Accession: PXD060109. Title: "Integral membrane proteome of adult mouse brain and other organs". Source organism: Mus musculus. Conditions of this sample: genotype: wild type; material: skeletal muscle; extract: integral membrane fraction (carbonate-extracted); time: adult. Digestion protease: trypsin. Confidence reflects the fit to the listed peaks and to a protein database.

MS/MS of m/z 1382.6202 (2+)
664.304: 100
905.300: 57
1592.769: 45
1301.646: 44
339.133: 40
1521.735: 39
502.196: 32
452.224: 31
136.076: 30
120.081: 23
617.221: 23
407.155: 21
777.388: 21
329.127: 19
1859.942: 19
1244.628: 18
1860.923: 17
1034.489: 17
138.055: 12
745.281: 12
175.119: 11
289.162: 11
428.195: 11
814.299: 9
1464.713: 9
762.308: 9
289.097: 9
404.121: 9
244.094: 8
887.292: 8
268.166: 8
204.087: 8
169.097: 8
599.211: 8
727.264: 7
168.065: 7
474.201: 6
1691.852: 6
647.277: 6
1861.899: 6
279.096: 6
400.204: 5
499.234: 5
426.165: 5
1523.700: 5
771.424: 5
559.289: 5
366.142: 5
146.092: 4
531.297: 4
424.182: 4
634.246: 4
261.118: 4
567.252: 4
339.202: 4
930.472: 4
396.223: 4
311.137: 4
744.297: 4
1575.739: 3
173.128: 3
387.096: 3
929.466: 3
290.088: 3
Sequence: [+27.9949]-YFYDQC[+57.0215]PAVAGYGPIEQLPDYNR
How sure: fairly confident, 85%
Other possibilities: none of these [doubtful, 15%]
Mods: formylation on the N-terminus and carbamidomethylation on C6 | Elemental formula: C126H174N30O39S | Calculated mass: 2763.2275 Da | Error: -0.6 ppm | Backbone bonds with an ion: 18 of 22 | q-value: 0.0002 | Protein match: Cytochrome b-c1 complex subunit 1, mitochondrial (Uqcrc1, Q9CZ13) | Position in protein: 448-470 | Taxon: Mus musculus | Residues whose order the peaks leave open: Y1-F2, P7-A8, P14-I15, E16-Q17
Matched peaks: 120.081 [imm F], 136.076 [imm Y], 169.097 [internal-PA], 175.119 [y1], 244.094 [internal-DQ], 268.166 [internal-PAV], 279.096 [internal-YD], 289.097 [internal-QC[+57.0215]], 289.162 [y2], 311.137 [a2], 329.127 [internal-C[+57.0215]PA], 339.133 [b2], 339.202 [internal-QLP], 396.223 [internal-PAVAG], 404.121 [internal-DQC[+57.0215]], 407.155 [internal-YDQ], 426.165 [internal-FYD], 428.195 [internal-C[+57.0215]PAV], 452.224 [y3], 474.201 [a3], 502.196 [b3], 559.289 [internal-PAVAGY], 567.252 [y4], 599.211 [b4-H2O], 617.221 [b4], 647.277 [y5-NH3], 664.304 [y5], 745.281 [b5], 777.388 [y6], 930.472 [y17++], 1034.489 [y8], 1244.628 [y10], 1301.646 [y11], 1464.713 [y12], 1521.735 [y13], 1575.739 [y14-NH3], 1592.769 [y14], 1691.852 [y15], 1859.942 [y17]